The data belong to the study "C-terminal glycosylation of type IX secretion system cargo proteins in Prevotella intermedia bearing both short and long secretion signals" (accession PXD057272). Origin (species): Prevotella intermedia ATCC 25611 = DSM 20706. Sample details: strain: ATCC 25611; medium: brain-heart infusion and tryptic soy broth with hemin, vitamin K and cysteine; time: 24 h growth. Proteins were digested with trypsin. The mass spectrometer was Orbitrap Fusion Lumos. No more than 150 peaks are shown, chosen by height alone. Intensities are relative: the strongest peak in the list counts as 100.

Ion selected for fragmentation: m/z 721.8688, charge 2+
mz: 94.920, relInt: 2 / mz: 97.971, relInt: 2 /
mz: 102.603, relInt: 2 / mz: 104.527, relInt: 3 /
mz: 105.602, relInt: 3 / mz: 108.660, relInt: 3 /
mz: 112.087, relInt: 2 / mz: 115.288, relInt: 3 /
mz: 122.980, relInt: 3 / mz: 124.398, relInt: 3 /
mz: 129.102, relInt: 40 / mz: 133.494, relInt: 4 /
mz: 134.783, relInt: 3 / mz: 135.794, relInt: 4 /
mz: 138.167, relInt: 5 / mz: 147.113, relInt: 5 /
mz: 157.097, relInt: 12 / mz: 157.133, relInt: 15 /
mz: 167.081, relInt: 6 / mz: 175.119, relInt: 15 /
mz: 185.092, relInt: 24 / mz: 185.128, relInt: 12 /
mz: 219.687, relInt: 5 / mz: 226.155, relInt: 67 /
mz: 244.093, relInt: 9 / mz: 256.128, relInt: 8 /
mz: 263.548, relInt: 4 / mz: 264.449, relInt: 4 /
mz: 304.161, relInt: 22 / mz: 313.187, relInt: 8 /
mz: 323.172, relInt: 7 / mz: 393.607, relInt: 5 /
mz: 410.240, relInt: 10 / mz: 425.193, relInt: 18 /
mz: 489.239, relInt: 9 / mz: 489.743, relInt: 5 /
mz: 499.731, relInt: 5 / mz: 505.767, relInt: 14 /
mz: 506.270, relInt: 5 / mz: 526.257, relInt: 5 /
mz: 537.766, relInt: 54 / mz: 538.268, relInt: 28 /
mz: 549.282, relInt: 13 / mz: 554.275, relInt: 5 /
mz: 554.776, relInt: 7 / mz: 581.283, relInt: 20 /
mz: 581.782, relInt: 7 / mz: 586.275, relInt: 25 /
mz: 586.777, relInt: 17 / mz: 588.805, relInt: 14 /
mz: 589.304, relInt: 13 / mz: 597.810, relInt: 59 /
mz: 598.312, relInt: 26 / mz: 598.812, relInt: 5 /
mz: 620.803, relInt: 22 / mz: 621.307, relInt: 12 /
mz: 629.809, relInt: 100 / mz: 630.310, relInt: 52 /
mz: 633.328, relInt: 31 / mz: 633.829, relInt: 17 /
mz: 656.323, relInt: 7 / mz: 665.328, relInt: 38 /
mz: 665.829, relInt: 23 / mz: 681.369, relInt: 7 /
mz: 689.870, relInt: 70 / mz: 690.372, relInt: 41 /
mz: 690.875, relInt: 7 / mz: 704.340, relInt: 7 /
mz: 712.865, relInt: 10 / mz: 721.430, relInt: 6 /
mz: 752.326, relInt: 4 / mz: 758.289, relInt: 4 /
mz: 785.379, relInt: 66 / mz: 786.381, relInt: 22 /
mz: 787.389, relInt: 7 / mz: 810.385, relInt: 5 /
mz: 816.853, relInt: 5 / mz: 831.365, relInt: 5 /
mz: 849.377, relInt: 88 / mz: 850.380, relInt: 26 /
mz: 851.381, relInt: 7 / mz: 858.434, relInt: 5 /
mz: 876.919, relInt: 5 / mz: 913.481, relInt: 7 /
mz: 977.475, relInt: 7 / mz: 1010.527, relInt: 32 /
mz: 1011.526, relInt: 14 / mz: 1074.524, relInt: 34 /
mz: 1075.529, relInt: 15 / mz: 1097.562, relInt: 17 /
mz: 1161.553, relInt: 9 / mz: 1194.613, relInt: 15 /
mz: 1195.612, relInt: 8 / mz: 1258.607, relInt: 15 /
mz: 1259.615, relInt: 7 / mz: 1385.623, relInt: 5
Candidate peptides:
1) IAPSPKPTM[Oxidation]AEER - very strong, 99%
Precursor mass error: -0.3 ppm
Intensity explained: 83%
Backbone bonds with an ion: 10 of 12
Neutral mass: 1441.723 Da
Order not fixed by the main ion series: T8-A10
Assignments: immonium R-NH3 112.09, PS-CO internal 157.10, a2 157.13, PS-H2O internal 167.08, y1 175.12, PS internal 185.09, b2 185.13, PK internal 226.16, APS internal 256.13, y2 304.16, SPK internal 313.19, PSPK internal 410.24, y7(2+) 425.19, y8(2+) 489.24, y8(2+) M+1 489.74, b10(2+) 505.77, b10(2+) M+1 506.27, y9(2+) 537.77, y9(2+) M+1 538.27, y10-CH4SO(2+) 549.28, y10(2+) 581.28, y10(2+) M+1 581.78, y11-CH4SO(2+) 597.81, y11-CH4SO(2+) M+1 598.31, y11-CH4SO(2+) M+2 598.81, y11-H2O(2+) 620.80, y11-H2O(2+) M+1 621.31, y11(2+) 629.81, y11(2+) M+1 630.31, y12-CH4SO(2+) 633.33, y12-CH4SO(2+) M+1 633.83, y12-H2O(2+) 656.32, y12(2+) 665.33, y12(2+) M+1 665.83, parent-CH4SO(2+) 689.87, parent-CH4SO(2+) M+1 690.37, parent-CH4SO(2+) M+2 690.88, parent-H2O(2+) 712.87, y6 752.33, y7-CH4SO 785.38, y7-CH4SO M+1 786.38, y7-CH4SO M+2 787.39, y7-H2O 831.37, y7 849.38, y7 M+1 850.38, y7 M+2 851.38, y8 977.48, b10 1010.53, b10 M+1 1011.53, y9 1074.52, y9 M+1 1075.53, y10-CH4SO 1097.56, y10 1161.55, y11-CH4SO 1194.61, y11-CH4SO M+1 1195.61, y11 1258.61, y11 M+1 1259.62